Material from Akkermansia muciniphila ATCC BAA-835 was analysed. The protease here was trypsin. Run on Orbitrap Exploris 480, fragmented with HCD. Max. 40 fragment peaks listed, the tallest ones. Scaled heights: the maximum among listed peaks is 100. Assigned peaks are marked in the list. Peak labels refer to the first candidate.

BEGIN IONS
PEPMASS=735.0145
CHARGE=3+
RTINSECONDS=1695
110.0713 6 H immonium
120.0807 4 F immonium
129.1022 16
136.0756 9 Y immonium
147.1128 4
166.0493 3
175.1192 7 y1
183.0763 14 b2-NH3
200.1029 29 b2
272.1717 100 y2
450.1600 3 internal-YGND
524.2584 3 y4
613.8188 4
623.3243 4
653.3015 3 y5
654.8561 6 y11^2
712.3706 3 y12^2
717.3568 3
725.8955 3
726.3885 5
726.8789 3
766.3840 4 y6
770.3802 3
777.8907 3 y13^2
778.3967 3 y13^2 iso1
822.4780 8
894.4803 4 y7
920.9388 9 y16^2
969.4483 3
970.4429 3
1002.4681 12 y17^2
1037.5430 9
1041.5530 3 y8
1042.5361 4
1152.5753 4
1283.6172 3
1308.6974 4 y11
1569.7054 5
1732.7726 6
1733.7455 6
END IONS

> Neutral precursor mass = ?
The expression (m/z − 1.00728) × 3 evaluates to 2202.022 Da.

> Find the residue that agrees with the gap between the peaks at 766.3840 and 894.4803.
Subtraction gives 128.0963, which matches the residue mass of lysine (K) (128.0950).

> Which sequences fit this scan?
AQYGNDMDGPIFKLEHDPR
Estimated probability: 99%

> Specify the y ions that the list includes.
y1, y2, y4, y5, y6, y7, y8, y11, y12, y13, y16 and y17.

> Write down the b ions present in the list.
b2.

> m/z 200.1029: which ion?
m/z 200.1029 is identified as b2, representing the first 2 residues (AQ), charge 1+.